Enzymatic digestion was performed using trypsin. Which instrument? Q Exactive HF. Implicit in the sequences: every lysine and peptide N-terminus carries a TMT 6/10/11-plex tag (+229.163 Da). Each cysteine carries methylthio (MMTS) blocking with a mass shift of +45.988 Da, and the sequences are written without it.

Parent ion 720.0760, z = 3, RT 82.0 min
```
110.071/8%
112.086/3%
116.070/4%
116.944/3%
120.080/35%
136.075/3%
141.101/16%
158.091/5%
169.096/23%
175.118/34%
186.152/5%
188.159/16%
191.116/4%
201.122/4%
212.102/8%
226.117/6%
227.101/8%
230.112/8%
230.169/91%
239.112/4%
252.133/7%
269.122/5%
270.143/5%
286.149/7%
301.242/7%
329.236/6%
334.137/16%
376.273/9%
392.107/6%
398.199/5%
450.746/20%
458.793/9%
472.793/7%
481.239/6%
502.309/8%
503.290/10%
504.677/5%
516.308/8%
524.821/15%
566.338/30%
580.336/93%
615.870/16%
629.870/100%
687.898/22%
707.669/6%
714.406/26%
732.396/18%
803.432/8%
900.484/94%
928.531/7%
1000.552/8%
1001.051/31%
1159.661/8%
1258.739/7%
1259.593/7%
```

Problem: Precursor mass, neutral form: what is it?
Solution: In daltons, 2157.206, from (m/z − 1.00728) × 3.

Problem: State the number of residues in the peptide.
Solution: Residues: 15.

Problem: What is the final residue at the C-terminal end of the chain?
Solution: Arginine (R)

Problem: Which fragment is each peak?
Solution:
629.870	b(7)^2
900.484	y(8)
580.336	b(6)^2
230.169	intact tag
175.118	y(1)
714.406	precursor-NH3^3
169.096	internal PA
450.746	y(8)^2
732.396	y(6)
141.101	internal PA-CO
503.290	y(4)
212.102	internal TQ-H2O
803.432	y(7)
230.112	internal TQ
1159.661	b(6)
516.308	b(5)^2
252.133	internal PAT-H2O
286.149	y(2)-NH3
1258.739	b(7)
928.531	b(13)^2
301.242	a(1)
472.793	b(4)^2
329.236	b(1)
158.091	y(1)-NH3
398.199	internal PATQ
270.143	internal PAT
201.122	internal TV
112.086	immonium R-NH3

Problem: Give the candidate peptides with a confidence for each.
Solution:
1) VKEESQVPATQTVQR	99%

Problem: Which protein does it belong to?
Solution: A-kinase anchor protein 12 (Akap12, Q5QD51, Rattus norvegicus), residues 1029 to 1043.

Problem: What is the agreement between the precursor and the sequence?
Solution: Calculated m/z: 720.0793; error: -4.5 ppm.

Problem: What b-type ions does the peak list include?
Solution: b1, b4, b5, b6, b7 and b13.

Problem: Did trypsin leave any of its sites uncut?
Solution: 1, C-terminal to K2.